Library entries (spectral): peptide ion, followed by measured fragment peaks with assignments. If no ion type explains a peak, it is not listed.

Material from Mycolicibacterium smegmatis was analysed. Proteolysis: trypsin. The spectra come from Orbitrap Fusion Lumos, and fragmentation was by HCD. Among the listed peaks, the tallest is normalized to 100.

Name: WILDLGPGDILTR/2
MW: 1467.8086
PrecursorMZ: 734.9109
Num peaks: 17
159.091 16 imm W
175.118 5 y1
272.175 100 a2
300.170 47 b2
342.202 8 int ILD
386.221 5 y7 2+
389.248 6 y3
413.253 5 b3
502.333 21 y4
510.267 6 b4-H2O
528.280 15 b4
641.362 3 b5
771.434 41 y7
828.455 85 y8
941.540 31 y9
1056.567 32 y10
1169.650 43 y11
Match probability: 99%

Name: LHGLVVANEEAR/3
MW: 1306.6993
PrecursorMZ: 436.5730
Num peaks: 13
175.118 37 y1
246.155 27 y2
251.149 15 b2
308.171 14 b3
375.197 18 y3
421.254 16 b4
458.249 100 b9-H2O 2+
504.240 17 y4
520.322 47 b5
618.281 24 y5
619.390 15 b6
672.292 17 y6-NH3
689.319 17 y6
Match probability: 99%